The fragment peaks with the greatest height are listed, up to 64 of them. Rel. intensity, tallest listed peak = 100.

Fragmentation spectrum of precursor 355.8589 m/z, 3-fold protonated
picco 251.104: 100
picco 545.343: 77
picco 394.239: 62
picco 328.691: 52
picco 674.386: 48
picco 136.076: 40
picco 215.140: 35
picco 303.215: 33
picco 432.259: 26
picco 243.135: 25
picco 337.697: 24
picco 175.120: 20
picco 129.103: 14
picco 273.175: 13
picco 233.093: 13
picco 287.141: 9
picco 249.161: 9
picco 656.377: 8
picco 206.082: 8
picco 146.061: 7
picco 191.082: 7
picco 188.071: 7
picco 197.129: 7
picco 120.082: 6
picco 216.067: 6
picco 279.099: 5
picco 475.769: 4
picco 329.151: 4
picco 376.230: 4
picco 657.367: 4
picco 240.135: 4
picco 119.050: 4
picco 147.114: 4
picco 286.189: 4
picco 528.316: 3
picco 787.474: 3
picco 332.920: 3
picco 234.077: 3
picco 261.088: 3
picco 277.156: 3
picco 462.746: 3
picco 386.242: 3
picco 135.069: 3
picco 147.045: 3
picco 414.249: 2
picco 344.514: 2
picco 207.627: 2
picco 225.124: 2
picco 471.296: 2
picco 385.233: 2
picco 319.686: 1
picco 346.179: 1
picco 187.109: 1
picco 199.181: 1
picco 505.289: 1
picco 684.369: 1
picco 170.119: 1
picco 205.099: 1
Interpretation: DYLELEKR
Confidence in the match: 99%
Other contenders: -
Modifications: none
Calculated mass: 1064.5502 Da
Intensity explained: 82%
Bonds covered: 7 of 7
Protein: Protein HEXIM2 (HEXIM2, Q96MH2)
Residues: 216-223
Protein's organism: Homo sapiens
Neutral mass: 1064.555 Da
Assigned peaks:
- y1, 175.120
- y2, 303.215
- y3, 432.259
- y4, 545.343
- y4++, 273.175
- y5, 674.386
- y5++, 337.697
- y6, 787.474
- y6++, 394.239
- y7++, 475.769
- b2, 279.099
- y2-NH3, 286.189
- y3-H2O, 414.249
- y3-H2O++, 207.627
- y4-NH3, 528.316
- y5-H2O, 656.377
- y5-H2O++, 328.691
- y6-H2O++, 385.233
- b2-H2O, 261.088
- a2, 251.104
- LE-CO internal, 215.140
- LE-H2O internal, 225.124
- LE internal, 243.135
- YL-CO internal, 249.161
- YL internal, 277.156
- imm(Y), 136.076

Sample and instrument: Source species: Homo sapiens. Digestion was done with trypsin. Dissociation method: HCD.